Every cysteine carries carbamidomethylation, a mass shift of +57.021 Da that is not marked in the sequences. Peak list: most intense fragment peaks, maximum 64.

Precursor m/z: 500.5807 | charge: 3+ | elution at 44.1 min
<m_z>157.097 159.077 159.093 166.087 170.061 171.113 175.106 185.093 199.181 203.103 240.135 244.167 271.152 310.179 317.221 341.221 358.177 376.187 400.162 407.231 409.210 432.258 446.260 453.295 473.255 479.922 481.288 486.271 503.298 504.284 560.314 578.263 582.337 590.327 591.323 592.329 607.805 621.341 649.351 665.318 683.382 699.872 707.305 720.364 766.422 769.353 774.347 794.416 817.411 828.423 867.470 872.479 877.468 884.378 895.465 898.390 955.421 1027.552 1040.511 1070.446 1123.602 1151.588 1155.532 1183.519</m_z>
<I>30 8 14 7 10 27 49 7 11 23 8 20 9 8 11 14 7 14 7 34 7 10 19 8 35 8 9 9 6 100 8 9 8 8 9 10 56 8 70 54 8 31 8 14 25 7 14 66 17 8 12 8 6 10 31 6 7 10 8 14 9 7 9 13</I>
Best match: AVDGPDVREDEGLK 0.90
PTMs: none; Molecular formula: C62H102N18O25; Monoisotopic mass: 1498.7264 Da; Precursor error: -4.0 ppm; Backbone bonds with an ion: 5 of 13; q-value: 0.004; Residues whose order the peaks leave open: A1-V2, G4-D6, V7-D10, G12-K14
Fragment annotation: 171.113 (b2); 317.221 (y3); 446.260 (y4); 473.255 (y8++); 607.805 (y11++); 665.318 (y12++); 828.423 (y7-H2O); 1155.532 (a11); 1183.519 (b11)
Probably co-isolated: TTGGRPLPSEPPYK (3+), giving 203.103 (b2); 310.179 (y2); 407.231 (y3); 504.284 (y4); 683.382 (b7); 817.411 (y7); 867.470 (b9); 1027.552 (y9)

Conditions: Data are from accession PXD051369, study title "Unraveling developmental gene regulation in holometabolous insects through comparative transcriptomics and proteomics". Species: Bombyx mori. Sample details: material: whole animal; time: pupa, day 3 post-pupation; stage: pupa. Digested with trypsin. Precursors were fragmented using HCD; instrument: Orbitrap Exploris 480.